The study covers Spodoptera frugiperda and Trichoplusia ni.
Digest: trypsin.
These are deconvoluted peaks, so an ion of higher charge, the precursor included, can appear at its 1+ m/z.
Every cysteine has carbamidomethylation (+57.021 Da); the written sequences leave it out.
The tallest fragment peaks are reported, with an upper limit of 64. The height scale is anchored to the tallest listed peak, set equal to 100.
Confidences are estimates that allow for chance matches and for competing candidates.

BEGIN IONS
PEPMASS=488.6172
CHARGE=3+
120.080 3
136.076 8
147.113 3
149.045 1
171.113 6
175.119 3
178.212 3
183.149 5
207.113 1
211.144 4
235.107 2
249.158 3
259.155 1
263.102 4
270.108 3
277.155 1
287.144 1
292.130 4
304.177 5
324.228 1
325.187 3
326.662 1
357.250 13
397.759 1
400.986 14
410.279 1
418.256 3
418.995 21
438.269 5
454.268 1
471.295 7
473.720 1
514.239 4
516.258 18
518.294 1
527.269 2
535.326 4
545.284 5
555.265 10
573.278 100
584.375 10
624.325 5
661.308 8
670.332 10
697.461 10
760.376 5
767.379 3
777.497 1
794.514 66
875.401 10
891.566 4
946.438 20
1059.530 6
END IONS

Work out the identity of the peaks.
120.080 -> immonium F; 147.113 -> y1; 183.149 -> internal PL-CO; 211.144 -> internal PL; 270.108 -> internal PDG; 287.144 -> b5++; 304.177 -> b2; 324.228 -> internal PLL; 325.187 -> internal LNP; 326.662 -> b6-H2O++; 357.250 -> y3; 397.759 -> y7++; 438.269 -> internal PLLN; 454.268 -> y4-NH3; 471.295 -> y4; 516.258 -> b4; 535.326 -> internal PPLLN; 545.284 -> a5; 555.265 -> b5-H2O; 573.278 -> b5; 584.375 -> y5; 670.332 -> b6; 697.461 -> y6; 767.379 -> b7; 794.514 -> y7; 891.566 -> y8

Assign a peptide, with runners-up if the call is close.
RFPDGPPLLNPIK (99%)

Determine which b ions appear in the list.
b2, b4, b5, b6 and b7.

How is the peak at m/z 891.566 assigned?
The identity of the m/z 891.566 peak is y8: the last 8 residues (PPLLNPIK), charge 1+.

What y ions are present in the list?
y1, y3, y4, y5, y6, y7 and y8.

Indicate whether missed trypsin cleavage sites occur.
Missed cleavages: 1; C-terminal to R1.